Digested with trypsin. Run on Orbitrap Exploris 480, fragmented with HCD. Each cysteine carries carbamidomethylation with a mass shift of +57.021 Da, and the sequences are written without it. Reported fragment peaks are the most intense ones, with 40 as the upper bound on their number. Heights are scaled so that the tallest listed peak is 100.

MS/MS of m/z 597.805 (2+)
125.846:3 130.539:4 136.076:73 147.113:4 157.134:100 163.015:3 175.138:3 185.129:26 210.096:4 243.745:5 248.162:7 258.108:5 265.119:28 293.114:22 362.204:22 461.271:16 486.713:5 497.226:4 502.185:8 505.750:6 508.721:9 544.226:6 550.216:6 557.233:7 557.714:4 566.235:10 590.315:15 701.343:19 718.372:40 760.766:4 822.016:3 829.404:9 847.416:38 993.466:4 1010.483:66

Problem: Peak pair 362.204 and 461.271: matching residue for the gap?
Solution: Delta = 99.067; match: valine (V) (residue mass 99.068).

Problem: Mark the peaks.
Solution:
136.08	immonium Y
147.11	y_1
157.13	a_2
185.13	b_2
248.16	y_2
258.11	internal EQ
265.12	internal YE-28
293.11	internal YE
362.20	y_3
461.27	y_4
497.23	y_8-17(2+)
505.75	y_8(2+)
550.22	internal YEQE
590.32	y_5
701.34	y_6-17
718.37	y_6
829.40	y_7-18
847.42	y_7
993.47	y_8-17
1010.48	y_8

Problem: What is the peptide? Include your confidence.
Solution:
  AIYEQEVNTK	99%

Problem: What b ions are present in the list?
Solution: b2.

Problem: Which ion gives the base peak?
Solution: What appears at m/z 157.134 is a_2, namely the first 2 residues (AI), charge 1+, minus CO.

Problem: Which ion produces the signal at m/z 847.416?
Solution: Assignment for m/z 847.416: y_7, i.e. the last 7 residues (EQEVNTK), charge 1+.

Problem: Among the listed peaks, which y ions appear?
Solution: y1, y2, y3, y4, y5, y6, y7 and y8.